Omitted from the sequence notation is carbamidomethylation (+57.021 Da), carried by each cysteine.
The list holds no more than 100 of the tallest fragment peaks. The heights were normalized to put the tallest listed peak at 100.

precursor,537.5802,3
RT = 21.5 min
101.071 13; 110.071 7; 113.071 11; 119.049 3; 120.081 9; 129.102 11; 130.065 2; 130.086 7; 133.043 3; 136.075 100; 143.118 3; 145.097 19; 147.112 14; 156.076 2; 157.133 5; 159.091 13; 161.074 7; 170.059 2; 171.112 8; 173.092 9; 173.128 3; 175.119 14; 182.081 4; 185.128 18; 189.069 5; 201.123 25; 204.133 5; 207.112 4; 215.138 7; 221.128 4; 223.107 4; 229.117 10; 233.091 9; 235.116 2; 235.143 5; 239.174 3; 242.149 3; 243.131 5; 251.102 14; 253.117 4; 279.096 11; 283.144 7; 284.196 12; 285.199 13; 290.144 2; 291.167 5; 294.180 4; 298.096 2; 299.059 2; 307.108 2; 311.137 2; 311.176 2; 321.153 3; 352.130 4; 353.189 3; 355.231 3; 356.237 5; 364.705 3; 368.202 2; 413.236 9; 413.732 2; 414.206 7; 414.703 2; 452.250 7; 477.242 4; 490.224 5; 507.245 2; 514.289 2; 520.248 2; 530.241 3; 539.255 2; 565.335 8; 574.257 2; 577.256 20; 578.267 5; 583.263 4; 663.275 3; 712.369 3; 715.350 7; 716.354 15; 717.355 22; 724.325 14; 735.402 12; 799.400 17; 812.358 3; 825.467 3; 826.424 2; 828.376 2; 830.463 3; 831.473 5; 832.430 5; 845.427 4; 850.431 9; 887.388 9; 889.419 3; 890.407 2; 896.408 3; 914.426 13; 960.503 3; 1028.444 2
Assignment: TALCHTDAYTWSGK
Match confidence: 0.80
Neutral mass: 1609.719 Da
Matched peaks:
- y1 +K, 147.112
- y2 +G, 204.133
- y3 +S, 291.167
- y4 +W, 477.242
- y11 2+, 663.275
- b2 +TA, 173.092
- b5 +LCH, 583.263
- y1-H2O, 129.102
- y1-NH3, 130.086
- y6-NH3, 724.325
- y10-H2O 2+, 574.257
- a2, 145.097
- imm(H), 110.071
- imm(C(cam)), 133.043
- imm(Y), 136.075
- imm(W), 159.091

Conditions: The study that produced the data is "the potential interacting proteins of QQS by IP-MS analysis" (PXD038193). The material is from Arabidopsis thaliana. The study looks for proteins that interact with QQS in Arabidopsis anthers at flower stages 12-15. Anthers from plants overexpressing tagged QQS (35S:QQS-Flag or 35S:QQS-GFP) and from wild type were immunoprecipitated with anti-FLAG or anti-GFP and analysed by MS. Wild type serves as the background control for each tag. Recorded for this sample: material: anthers; time: flower stage 12-15; genotype: QQS overexpression (35S:QQS-Flag); extract: anti-FLAG immunoprecipitation. Digestion protease: trypsin. Instrument = LTQ; fragmentation = HCD.